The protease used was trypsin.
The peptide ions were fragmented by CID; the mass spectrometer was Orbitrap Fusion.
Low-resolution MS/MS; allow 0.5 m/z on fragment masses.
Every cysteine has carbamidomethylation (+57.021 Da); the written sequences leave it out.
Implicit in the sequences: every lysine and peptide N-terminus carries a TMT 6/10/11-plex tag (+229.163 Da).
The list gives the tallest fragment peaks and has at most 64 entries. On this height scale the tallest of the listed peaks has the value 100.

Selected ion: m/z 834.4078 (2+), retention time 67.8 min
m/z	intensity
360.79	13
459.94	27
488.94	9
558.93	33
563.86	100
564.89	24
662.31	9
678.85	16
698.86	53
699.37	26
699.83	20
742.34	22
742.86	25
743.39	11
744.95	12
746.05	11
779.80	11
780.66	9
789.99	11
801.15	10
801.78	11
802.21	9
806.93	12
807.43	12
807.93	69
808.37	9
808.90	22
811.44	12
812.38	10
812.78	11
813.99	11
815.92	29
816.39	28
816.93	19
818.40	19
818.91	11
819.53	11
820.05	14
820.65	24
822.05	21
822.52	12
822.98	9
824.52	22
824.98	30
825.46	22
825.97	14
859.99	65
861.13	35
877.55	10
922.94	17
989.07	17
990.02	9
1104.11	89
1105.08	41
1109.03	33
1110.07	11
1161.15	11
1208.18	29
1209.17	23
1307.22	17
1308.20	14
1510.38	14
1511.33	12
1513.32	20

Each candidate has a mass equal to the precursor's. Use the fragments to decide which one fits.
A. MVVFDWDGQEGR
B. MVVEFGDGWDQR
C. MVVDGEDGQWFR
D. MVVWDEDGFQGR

Candidate D. b and y ions matched: 7 for A, 6 for B, 8 for C and 15 for D.

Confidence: high
Ions assigned: y5+ (563.86) | b7+ (1104.11) | y7+ (807.93) | b5+ (859.99) | b7+ M+1 (1105.08) | b5+ M+1 (861.13) | b3+ (558.93) | y9+ (1109.03) | prec-H2O++ (824.98) | y10+ (1208.18) | b2+ (459.94) | y5+ M+1 (564.89) | y10+ M+1 (1209.17) | y11+ (1307.22) | y8+ (922.94) | b6+ (989.07) | y6+ (678.85) | b1+ (360.79) | b4+ (744.95) | y7-H2O+ (789.99) | y9+ M+1 (1110.07) | b8+ (1161.15) | y4-H2O+ (488.94) | b6+ M+1 (990.02)